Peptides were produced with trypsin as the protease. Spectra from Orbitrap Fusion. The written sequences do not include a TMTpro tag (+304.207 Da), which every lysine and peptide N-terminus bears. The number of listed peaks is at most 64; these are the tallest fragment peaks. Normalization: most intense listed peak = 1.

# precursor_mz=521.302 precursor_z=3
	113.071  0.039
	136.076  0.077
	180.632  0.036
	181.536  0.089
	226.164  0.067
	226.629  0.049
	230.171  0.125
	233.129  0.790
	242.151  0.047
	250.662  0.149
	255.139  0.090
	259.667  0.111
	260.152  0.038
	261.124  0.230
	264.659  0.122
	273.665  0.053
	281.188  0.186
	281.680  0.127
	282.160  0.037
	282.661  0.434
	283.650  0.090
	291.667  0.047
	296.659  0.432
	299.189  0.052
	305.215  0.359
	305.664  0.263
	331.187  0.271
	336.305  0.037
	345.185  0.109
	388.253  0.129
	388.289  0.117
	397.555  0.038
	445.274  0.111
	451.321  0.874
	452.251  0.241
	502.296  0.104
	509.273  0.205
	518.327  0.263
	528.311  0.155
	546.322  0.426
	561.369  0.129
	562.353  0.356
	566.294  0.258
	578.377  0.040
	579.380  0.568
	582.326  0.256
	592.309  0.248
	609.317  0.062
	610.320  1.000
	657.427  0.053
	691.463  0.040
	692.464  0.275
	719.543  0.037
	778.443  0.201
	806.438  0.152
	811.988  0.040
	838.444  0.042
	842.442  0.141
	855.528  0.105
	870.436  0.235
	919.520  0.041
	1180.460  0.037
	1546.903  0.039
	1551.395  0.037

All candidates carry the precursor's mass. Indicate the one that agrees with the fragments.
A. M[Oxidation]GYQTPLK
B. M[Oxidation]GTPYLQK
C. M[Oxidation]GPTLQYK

Answer: B (M[Oxidation]GTPYLQK).

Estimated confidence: 99%
Fragment annotation: y1 451.32, y1++ 226.16, y2 579.38, y3 692.46, y4 855.53, b1 452.25, b2 509.27, b3 610.32, b5 870.44, y2-H2O 561.37, y2-NH3 562.35, y2-NH3++ 281.68, b2-CH4SO 445.27, b3-CH4SO 546.32, b3-H2O 592.31, b5-CH4SO 806.44, b6-CH4SO 919.52, a3 582.33, a5 842.44, imm. Y 136.08, intact tag 305.22